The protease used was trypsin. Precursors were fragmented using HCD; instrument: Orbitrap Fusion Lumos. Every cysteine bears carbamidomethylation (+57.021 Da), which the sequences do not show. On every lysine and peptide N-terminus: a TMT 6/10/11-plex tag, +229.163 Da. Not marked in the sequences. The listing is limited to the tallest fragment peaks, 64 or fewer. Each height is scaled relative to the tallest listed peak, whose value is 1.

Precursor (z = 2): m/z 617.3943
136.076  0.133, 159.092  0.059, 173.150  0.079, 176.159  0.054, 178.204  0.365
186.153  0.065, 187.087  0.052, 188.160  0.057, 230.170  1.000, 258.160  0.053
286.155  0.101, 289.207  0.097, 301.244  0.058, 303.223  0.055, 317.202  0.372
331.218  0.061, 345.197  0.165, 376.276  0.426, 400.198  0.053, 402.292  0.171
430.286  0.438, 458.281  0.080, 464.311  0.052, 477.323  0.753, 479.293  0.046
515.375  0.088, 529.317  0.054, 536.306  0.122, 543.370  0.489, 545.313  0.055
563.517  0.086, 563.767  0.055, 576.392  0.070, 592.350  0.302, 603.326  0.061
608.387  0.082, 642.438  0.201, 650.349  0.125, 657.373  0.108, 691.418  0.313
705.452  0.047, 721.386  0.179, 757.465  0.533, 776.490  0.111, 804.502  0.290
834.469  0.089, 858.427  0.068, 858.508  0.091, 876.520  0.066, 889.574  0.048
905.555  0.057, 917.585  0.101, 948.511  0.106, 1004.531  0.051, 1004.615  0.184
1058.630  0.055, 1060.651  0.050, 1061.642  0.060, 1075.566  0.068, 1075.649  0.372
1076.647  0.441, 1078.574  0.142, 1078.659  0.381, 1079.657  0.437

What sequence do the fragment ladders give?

The precursor is at m/z 617.3943, its charge is 2+, and its neutral mass is 1232.774 Da.

The y ions, taken from the C-terminus, build up from water plus a proton (19.018):
y1 376.276: +357.258 = K(+229.16)
y2 477.323: +101.047 = T
y3 592.350: +115.027 = D
y4 691.418: +99.068 = V
y5 804.502: +113.084 = L/I
y6 917.585: +113.083 = L/I
Intact peptide (MH+) less the final y ion: 316.20 = S with the terminal +229.16

b series, read from the N-terminus, starting from a proton (1.007):
b1 317.202: +316.195 = S with the terminal +229.16
b2 430.286: +113.084 = L/I
b3 543.370: +113.084 = L/I
b4 642.438: +99.068 = V
b5 757.465: +115.027 = D
b6 858.508: +101.043 = T
MH+ - H2O - last b ion: 357.26 = K(+229.16)

SIIVDTK matches; calculated mass 1232.775 Da. The ladders do not distinguish L from I.

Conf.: 0.99
Peak labels: y(1) +K (376.276) | y(2) +T (477.323) | y(3) +D (592.350) | y(4) +V (691.418) | y(5) +I (804.502) | y(6) +I (917.585) | b(1) +S (317.202) | b(2) +I (430.286) | b(3) +I (543.370) | b(4) +V (642.438) | b(5) +D (757.465) | b(6) +T (858.508) | a(1) (289.207) | a(2) (402.292) | a(3) (515.375) | precursor-H2O(2+) (608.387) | tag ion (230.170)